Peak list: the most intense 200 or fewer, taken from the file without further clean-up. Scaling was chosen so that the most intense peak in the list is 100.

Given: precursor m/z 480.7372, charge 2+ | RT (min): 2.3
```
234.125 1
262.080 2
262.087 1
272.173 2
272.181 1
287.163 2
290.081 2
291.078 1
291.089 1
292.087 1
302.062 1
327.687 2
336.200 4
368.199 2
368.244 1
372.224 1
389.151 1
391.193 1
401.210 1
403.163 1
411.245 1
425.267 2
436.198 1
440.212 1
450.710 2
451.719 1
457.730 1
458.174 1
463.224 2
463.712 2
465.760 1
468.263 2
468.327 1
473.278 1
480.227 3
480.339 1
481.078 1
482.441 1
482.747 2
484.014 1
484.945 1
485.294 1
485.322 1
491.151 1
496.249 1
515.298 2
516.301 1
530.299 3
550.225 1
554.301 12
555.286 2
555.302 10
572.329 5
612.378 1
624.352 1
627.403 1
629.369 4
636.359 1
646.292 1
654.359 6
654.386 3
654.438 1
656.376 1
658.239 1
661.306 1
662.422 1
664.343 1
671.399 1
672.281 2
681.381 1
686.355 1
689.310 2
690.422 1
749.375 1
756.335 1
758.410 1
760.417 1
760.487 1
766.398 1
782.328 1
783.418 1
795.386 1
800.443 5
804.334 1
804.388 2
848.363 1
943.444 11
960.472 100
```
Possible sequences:
  C[Carbamidomethyl]EVSGRPR (prob. 99%)
Chemical formula: C37H65N15O13S | Monoisotopic mass: 959.4607 Da | Mass error: -0.9 ppm | Intensity explained: 56% | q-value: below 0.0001 | Protein: Small ribosomal subunit protein uS14 (rpsN, Q57CS1) | Observed mass: 959.460 Da | Residues the ladder does not order: G5-R6, P7-R8
Assigned peaks:
960.472,prec+
654.359,y6-NH3+
800.443,y7+
572.329,y5+
336.200,y6++
290.081,b2+
689.310,b6+
468.263,y4-NH3+
272.173,y2+
327.687,y6-NH3++
672.281,b6-NH3+
458.174,b4-H2O+
262.087,a2+
411.245,y3-NH3+
783.418,y7-NH3+
671.399,y6+
389.151,b3+
485.294,y4+

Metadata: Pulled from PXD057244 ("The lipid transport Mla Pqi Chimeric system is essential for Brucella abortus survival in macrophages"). organism=Brucella abortus. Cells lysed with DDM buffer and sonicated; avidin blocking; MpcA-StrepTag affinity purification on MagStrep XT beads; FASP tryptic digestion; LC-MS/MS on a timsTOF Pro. Proteins were subjected to digestion with trypsin. For these measurements the instrument was timsTOF Pro.